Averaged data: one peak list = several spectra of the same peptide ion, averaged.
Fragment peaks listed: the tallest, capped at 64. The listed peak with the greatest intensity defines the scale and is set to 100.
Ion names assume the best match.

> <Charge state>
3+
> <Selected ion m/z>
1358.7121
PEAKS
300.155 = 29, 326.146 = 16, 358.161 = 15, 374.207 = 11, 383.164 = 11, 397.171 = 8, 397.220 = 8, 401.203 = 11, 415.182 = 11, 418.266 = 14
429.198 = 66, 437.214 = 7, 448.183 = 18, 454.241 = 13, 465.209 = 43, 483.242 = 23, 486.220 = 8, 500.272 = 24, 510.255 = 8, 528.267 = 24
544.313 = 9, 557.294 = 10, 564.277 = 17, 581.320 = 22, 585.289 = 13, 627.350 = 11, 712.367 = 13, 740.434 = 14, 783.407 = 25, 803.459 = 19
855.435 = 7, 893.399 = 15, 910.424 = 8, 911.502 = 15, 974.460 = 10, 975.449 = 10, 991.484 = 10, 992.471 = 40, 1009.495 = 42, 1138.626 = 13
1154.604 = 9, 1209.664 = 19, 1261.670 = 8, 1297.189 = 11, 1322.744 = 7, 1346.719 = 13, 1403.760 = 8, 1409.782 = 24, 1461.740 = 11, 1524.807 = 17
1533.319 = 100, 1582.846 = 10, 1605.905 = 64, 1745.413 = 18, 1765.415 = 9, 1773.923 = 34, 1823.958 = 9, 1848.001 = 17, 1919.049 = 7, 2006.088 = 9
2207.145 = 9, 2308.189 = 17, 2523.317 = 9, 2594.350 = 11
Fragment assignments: 418.27 (y4); 712.37 (y6); 783.41 (y7); 911.50 (y8); 1138.63 (y10); 1209.66 (y11); 1322.74 (y12); 1409.78 (y13); 1605.91 (y15); 803.46 (y15++); 1848.00 (y18); 1919.05 (y19); 2006.09 (y20); 2207.15 (y22); 2308.19 (y23); 1154.60 (y23++); 1261.67 (y25++); 1297.19 (y26++); 1346.72 (y27++); 1533.32 (y30++); 1582.85 (y31++); 1745.41 (y34++); 1773.92 (y35++); 300.16 (b3); 429.20 (b4); 528.27 (b5); 585.29 (b6); 910.42 (b9); 1009.50 (b10); 1524.81 (y30-NH3++); 1765.42 (y35-NH3++); 510.26 (b5-H2O); 893.40 (b9-NH3); 991.48 (b10-H2O); 992.47 (b10-NH3); 401.20 (a4); 500.27 (a5); 557.29 (a6); 326.15 (PNN internal); 358.16 (EEV internal); 374.21 (PYI internal); 383.16 (GPNN internal); 415.18 (EEVG internal); 544.31 (PYIVA internal)
Top candidate: GIEEVGPNNVPYIVATITSNSAGGQPVSLANLKAMYSIAK, probability 0.99
Modified residues: none
Calculated mass: 4073.1143 Da
Intensity explained: 76%
Species: Escherichia coli

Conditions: The analysed material came from Escherichia coli. MS2 fragmentation method: HCD.